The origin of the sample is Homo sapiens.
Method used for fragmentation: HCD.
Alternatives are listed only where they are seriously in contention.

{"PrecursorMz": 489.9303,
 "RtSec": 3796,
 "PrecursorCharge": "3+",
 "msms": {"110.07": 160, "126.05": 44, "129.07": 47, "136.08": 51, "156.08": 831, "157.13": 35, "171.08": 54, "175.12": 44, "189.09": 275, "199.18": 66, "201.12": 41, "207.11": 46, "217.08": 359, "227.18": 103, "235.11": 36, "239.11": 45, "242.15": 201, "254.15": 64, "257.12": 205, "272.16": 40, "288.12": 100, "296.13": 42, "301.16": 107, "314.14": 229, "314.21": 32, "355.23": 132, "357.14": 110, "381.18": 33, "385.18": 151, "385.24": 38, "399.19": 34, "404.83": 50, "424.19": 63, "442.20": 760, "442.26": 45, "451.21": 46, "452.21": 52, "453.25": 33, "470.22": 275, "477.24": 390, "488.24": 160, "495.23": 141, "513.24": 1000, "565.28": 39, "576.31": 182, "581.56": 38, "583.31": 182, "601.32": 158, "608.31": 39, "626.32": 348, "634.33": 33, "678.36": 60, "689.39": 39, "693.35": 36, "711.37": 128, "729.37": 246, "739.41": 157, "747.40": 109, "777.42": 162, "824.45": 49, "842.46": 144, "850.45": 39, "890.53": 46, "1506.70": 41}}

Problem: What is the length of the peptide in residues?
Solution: Number of residues: 15.

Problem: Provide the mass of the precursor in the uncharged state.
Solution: With 1.00728 as the proton mass, (m/z − 1.00728) × 3 = 1466.769 Da.

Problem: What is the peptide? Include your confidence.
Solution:
1. SEASLLQLLAGAGTH, 99%

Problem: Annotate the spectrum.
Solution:
110.07,Imm-H
129.07,y2++
156.08,y1+
189.09,a2+
199.18,LL-CO internal
201.12,SL internal
217.08,b2+
227.18,LL internal
239.11,y2-H2O+
242.15,LQ internal
254.15,ASL-H2O internal
257.12,y2+
272.16,ASL internal
288.12,b3+
296.13,y3-H2O+
314.14,y3+
314.21,SLL internal
355.23,LLQ internal
357.14,b4-H2O+
385.18,y4+
385.24,ASLL internal
424.19,y5-H2O+
442.20,y5+
470.22,b5-H2O+
488.24,b5+
495.23,y6-H2O+
513.24,y6+
583.31,b6-H2O+
601.32,b6+
608.31,y7-H2O+
626.32,y7+
711.37,b7-H2O+
729.37,b7+
739.41,y8+
824.45,b8-H2O+
842.46,b8+
850.45,y9-NH3+

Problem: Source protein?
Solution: Pleckstrin homology domain-containing family G member 5 (PLEKHG5, O94827), residues 878 to 892.

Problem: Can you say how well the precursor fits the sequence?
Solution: A theoretical m/z of 489.9316 puts the error at -2.6 ppm.

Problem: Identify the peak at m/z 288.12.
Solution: The peak at m/z 288.12 is the ion b3+, which here means the first 3 residues (SEA), charge 1+.

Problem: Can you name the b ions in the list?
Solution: b2, b3, b5, b6, b7 and b8.